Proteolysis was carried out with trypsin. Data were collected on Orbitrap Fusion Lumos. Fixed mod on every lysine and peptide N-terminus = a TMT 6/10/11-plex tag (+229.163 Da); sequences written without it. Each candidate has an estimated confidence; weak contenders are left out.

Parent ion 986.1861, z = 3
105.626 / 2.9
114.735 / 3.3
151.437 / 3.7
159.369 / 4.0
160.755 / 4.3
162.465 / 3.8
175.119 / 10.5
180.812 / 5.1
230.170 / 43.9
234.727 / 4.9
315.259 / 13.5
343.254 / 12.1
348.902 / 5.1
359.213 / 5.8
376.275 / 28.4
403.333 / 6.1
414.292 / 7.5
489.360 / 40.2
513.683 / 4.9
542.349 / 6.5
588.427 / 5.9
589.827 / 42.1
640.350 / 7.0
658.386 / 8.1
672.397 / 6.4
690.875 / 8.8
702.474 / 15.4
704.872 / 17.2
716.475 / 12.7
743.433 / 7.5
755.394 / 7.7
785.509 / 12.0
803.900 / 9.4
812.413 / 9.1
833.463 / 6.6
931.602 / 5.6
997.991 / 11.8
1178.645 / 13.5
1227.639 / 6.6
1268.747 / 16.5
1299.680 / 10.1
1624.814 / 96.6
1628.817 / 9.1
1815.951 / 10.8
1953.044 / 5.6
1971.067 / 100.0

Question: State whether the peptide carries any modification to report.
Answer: Yes, report oxidation on M16.

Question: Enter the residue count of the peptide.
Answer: 20 amino acid residues.

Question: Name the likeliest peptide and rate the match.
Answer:
  EKPSYDTETDPSEGLM(ox)NVLK: confident

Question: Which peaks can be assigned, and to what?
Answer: 376.275 (y1); 489.360 (y2); 588.427 (y3); 702.474 (y4); 1299.680 (y19++); 359.213 (b1); 716.475 (b2); 1178.645 (b6); 589.827 (b6++); 640.350 (b7++); 704.872 (b8++); 755.394 (b9++); 1624.814 (b10); 997.991 (b14++); 785.509 (y5-CH4SO); 1268.747 (y10-CH4SO); 803.900 (b10-H2O++); 542.349 (int. KPS); 230.170 (intact tag)

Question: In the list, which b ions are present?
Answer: b1, b2, b6, b7, b8, b9, b10 and b14.